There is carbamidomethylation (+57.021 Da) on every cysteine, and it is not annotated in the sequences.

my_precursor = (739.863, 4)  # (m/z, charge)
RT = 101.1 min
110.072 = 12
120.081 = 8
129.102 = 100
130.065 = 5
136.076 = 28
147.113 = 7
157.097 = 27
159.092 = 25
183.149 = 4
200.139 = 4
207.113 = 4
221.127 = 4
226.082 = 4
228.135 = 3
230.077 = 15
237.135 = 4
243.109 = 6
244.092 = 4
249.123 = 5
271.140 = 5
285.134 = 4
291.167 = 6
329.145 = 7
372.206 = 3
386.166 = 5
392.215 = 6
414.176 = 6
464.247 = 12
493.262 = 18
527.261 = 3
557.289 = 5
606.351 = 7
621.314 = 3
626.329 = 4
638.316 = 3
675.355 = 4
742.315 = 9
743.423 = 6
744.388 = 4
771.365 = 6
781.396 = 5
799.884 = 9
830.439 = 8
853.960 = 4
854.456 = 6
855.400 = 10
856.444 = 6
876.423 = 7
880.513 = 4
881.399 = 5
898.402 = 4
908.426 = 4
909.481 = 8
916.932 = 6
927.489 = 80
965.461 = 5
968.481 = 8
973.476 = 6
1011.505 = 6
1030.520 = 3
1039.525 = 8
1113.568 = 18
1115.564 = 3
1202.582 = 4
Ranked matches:
1) GVNDVEFHIIAYGGENQWPSHITTGSK 99%
Elemental formula: C132H194N36O42; Monoisotopic mass: 2955.4151 Da; Matched intensity: 77%; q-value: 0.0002; Source protein: Apolipophorin (GEV33_014302, A0A8J6LD42); Protein's organism: Tenebrio molitor
Fragment matches: imm H at 110.072, imm F at 120.081, a2+ at 129.102, imm Y at 136.076, y1+ at 147.113, b2+ at 157.097, imm W at 159.092, int(EN-H2O) at 226.082, int(ND) at 230.077, int(NQ) at 243.109, int(EN) at 244.092, b3+ at 271.140, int(FH) at 285.134, y3+ at 291.167, int(VND) at 329.145, y7++ at 372.206, b4+ at 386.166, y4+ at 392.215, int(EFH) at 414.176, y9++ at 464.247, y5+ at 493.262, int(EFHI) at 527.261, y10++ at 557.289, y6+ at 606.351, y11++ at 621.314, y14++ at 771.365, y15++ at 799.884, y8+ at 830.439, b8+ at 898.402, b25+++ at 908.426, y9-H2O+ at 909.481, y17++ at 916.932, y9+ at 927.489, y18++ at 973.476, b9+ at 1011.505, y10+ at 1113.568

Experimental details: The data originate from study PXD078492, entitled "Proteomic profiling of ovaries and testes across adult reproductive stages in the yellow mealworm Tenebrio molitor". The sample derives from Tenebrio molitor. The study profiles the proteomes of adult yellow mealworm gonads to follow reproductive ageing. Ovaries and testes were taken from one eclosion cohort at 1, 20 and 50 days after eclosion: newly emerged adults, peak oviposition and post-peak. Peptides were produced with trypsin as the protease. Peptides were fragmented with HCD and the spectra were recorded on Q Exactive HF.